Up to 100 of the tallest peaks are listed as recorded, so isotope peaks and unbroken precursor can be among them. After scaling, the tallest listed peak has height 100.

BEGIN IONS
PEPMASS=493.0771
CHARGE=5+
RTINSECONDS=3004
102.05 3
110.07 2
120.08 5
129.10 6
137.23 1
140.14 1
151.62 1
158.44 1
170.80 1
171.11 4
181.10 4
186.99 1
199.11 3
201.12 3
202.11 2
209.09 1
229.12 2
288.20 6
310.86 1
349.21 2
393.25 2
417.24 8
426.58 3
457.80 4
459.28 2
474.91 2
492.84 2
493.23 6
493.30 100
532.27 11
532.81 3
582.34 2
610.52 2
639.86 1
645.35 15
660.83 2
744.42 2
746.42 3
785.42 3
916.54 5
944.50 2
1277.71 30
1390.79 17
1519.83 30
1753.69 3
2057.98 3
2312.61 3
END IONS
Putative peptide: AGKHVPRAVFVDLEPTVIDEIR - 0.90
Molecular formula: C111H181N31O32
Calculated monoisotopic mass: 2460.3489 Da
Precursor mass error: +0.1 ppm
Explained intensity: 48%
Backbone bonds with an ion: 9 of 21
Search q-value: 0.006
From protein: Tubulin alpha-4A chain (TUBA4A, P68366)
Protein positions: 58-79
Organism: Homo sapiens
Order not shown by the fragments: A1-V9, F10-D12, P15-T16, I21-R22
What each peak is:
- b12, 1277.71
- b14, 1519.83
- b13, 1390.79
- y5, 645.35
- y4, 532.27
- y3, 417.24
- y2, 288.20
- b3-H2O++, 120.08
- b9, 916.54
- int AV, 171.11
- int PT-H2O, 181.10
- int TV, 201.12
- b12+++, 426.58
- immonium E, 102.05
- int PT, 199.11
- int DL, 229.12
- y6, 744.42
- immonium H, 110.07

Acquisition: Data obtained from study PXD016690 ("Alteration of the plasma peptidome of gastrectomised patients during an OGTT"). Organism(s): Homo sapiens. Conditions of this sample: material: blood plasma; extract: acetonitrile precipitation and HLB solid-phase extraction (peptides). No enzymatic digestion preceded the measurement of these peptides. Measurements were performed with Q Exactive as the instrument.